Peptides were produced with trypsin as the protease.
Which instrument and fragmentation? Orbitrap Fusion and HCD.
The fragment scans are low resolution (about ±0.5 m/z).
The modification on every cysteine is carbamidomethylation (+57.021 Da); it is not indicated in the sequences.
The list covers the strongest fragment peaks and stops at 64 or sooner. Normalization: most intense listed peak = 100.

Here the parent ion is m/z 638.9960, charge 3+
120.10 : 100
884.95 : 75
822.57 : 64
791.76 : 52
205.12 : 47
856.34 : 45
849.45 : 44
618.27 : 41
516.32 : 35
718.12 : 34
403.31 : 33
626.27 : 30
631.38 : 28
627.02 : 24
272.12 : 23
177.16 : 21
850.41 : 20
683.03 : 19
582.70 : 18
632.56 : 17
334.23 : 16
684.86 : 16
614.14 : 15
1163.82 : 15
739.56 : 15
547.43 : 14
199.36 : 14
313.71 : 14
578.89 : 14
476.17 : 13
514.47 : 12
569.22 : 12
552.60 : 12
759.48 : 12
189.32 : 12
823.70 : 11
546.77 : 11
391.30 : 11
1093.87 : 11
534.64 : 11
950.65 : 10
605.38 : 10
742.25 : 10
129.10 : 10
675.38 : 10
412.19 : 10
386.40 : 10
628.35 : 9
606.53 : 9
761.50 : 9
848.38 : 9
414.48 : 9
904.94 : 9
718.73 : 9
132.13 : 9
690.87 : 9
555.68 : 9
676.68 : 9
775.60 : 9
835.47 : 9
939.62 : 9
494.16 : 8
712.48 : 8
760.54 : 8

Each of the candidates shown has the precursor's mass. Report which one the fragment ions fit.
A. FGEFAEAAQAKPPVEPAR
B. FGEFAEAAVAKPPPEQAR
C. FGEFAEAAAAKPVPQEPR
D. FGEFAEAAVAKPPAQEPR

FGEFAEAAAAKPVPQEPR (C).

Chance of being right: 99%
Ion assignments: 120.10 [Imm-F], 177.16 [a(2)], 205.12 [b(2)], 272.12 [y(2)], 313.71 [y(5)++], 334.23 [b(3)], 546.77 [y(10)++], 582.70 [y(11)++], 618.27 [y(12)++], 626.27 [y(5)], 718.12 [y(14)++], 791.76 [y(15)++], 822.57 [y(7) or b(16)++], 856.34 [y(16)++], 884.95 [y(17)++], 950.65 [y(8)], 1163.82 [y(11)]